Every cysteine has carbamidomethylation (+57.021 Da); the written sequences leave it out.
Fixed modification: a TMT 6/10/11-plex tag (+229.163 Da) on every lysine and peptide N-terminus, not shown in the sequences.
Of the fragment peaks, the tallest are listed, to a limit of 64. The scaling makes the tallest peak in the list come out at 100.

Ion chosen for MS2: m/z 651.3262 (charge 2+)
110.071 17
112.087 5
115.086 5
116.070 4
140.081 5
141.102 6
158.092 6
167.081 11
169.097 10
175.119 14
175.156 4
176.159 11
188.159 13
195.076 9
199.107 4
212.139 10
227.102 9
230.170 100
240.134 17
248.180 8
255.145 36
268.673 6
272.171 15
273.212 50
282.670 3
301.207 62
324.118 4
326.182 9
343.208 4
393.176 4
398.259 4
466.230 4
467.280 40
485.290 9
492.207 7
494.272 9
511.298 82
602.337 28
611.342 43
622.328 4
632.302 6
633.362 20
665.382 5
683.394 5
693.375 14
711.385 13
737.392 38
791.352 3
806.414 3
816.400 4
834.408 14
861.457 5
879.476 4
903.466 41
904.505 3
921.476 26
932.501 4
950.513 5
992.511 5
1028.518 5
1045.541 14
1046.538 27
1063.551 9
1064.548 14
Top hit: APS[Phospho]PEPAAPR
P(correct): 0.99
Alternative assignments: none in contention
Mods: phosphorylation on S3
Chemical formula: C51[13C]4H90N14[15N]O19P
Monoisotopic mass: 1300.6380 Da
Bond coverage: 7 of 9
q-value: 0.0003
Source protein: B-cell lymphoma 3 protein (BCL3, P20749)
Species: Homo sapiens
Observed mass: 1300.638 Da
Marked peaks:
* 175.119 = y1+
* 272.171 = y2+
* 343.208 = y3+
* 511.298 = y5+
* 737.392 = y7+
* 301.207 = b1+
* 398.259 = b2+
* 791.352 = b5+
* 158.092 = y1-NH3+
* 255.145 = y2-NH3+
* 326.182 = y3-NH3+
* 494.272 = y5-NH3+
* 622.328 = y6-H2O+
* 806.414 = y8-H3PO4+
* 903.466 = y9-H3PO4+
* 467.280 = b3-H3PO4+
* 693.375 = b5-H3PO4+
* 861.457 = b7-H3PO4+
* 932.501 = b8-H3PO4+
* 273.212 = a1+
* 602.337 = precursor-H3PO4++
* 141.102 = int(PA-CO)
* 169.097 = int(PA)
* 199.107 = int(PE-CO)
* 227.102 = int(PE)
* 240.134 = int(PAA)
* 466.230 = int(PEPAA)
* 112.087 = imm R-NH3
* 230.170 = intact tag

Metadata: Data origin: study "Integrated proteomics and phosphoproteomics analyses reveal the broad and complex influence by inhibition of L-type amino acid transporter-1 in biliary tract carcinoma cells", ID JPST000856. This sample is of Homo sapiens origin. Experimental condition: strain: KKU-213; material: biliary tract cancer cells; extract: IMAC phosphopeptide enrichment. Proteolysis: trypsin. Instrument for these spectra: Q Exactive.